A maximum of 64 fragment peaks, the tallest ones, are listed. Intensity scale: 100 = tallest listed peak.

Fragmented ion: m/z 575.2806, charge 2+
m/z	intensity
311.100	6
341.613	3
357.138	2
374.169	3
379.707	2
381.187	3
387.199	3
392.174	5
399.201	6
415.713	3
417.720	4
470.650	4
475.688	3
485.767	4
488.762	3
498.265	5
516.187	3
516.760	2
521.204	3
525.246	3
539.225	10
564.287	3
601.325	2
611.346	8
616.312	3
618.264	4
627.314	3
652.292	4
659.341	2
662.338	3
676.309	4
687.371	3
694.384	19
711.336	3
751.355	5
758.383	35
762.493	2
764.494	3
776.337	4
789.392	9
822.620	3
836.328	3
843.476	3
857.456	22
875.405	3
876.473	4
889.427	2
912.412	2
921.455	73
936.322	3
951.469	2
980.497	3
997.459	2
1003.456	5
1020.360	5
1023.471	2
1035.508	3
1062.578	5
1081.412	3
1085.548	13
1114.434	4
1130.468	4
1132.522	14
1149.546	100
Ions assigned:
399.201	y3 +HDK
498.265	y4 +V
611.346	y5 +I
758.383	y6 +M[Oxidation]
921.455	y7 +Y
392.174	b3 +DLY
539.225	b4 +M[Oxidation]
652.292	b5 +I
751.355	b6 +V
1003.456	b8 +HD
381.187	y3-18
694.384	y6-64
374.169	b3-18
521.204	b4-18
687.371	b6-64
Likeliest peptide: DLYM[Oxidation]IVHDK
Confidence in the match: 0.99
Modifications: oxidation on M4
Elemental formula: C51H80N12O16S
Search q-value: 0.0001
Protein match: Cytochrome b5 heme-binding domain-containing protein (PDIGIT_LOCUS4749, A0A9W4XT00)
Location: 19-27
Stretches of unproven order: D1-L2, H7-D8

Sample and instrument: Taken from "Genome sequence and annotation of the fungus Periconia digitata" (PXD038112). The sample derives from Periconia digitata. Sample conditions: strain: Y3 (CNCM I-4278); material: mycelium. The proteins underwent trypsin digestion. Acquired on timsTOF Pro.